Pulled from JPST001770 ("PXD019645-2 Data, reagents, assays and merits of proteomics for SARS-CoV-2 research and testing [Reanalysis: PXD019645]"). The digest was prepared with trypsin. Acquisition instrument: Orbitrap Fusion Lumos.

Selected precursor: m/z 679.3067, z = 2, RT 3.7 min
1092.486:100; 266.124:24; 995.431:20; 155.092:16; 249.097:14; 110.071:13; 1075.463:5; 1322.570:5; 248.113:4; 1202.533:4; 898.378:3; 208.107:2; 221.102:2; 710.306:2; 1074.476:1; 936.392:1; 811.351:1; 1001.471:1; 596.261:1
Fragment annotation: y5 (596.261) | y6 +N (710.306) | y7 +T (811.351) | y8 +S (898.378) | y9 +P (995.431) | y10 +P (1092.486) | b2 +HQ (266.124) | y10-H2O (1074.476) | y10-NH3 (1075.463) | y11-H2O (1202.533) | b2-H2O (248.113) | b2-NH3 (249.097) | Imm-H (110.071)
Putative peptide: HQPPSTNC[Carbamidomethyl]FGGR (very strong, 99%)
Formula: C56H84N20O18S
Share of listed intensity explained: 87%
Neutral mass: 1356.599 Da
Order not fixed by the main ion series: H1-Q2, C8-R12